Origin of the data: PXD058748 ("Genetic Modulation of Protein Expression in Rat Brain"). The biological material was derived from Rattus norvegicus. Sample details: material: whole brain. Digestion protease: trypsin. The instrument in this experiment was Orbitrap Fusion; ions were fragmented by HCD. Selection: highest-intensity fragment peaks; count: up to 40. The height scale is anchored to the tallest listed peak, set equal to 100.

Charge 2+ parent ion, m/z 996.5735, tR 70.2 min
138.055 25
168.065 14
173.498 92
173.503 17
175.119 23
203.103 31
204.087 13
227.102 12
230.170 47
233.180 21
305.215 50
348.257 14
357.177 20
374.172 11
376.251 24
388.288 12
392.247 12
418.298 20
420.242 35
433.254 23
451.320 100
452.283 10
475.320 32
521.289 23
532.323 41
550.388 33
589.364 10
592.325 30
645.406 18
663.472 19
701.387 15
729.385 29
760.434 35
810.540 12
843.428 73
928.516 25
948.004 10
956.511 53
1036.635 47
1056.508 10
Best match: [TMTpro]-DTAHNLPEFIVK[TMTpro]
Confidence: confident
Modifications: a TMTpro tag on the N-terminus and a TMTpro tag on K12 | Precursor error: -0.6 ppm | Matched intensity: 51% | Protein match: Plexin-B2 (Plxnb2, A6K7K6) | Order not fixed by the main ion series: P7-E8
Peaks accounted for:
138.055 25 ?
168.065 14 ?
173.498 92 ?
173.503 17 ?
175.119 23 ?
203.103 31 ?
204.087 13 ?
227.102 12 int. PE
230.170 47 ?
233.180 21 ?
305.215 50 intact tag
348.257 14 ?
357.177 20 ?
374.172 11 int. PEF
376.251 24 ?
388.288 12 ?
392.247 12 a1
418.298 20 ?
420.242 35 b1
433.254 23 ?
451.320 100 y1
452.283 10 ?
475.320 32 ?
521.289 23 b2
532.323 41 ?
550.388 33 y2
589.364 10 ?
592.325 30 b3
645.406 18 ?
663.472 19 y3
701.387 15 a4
729.385 29 b4
760.434 35 ?
810.540 12 y4
843.428 73 b5
928.516 25 a6
948.004 10 ?
956.511 53 b6
1036.635 47 y6
1056.508 10 ?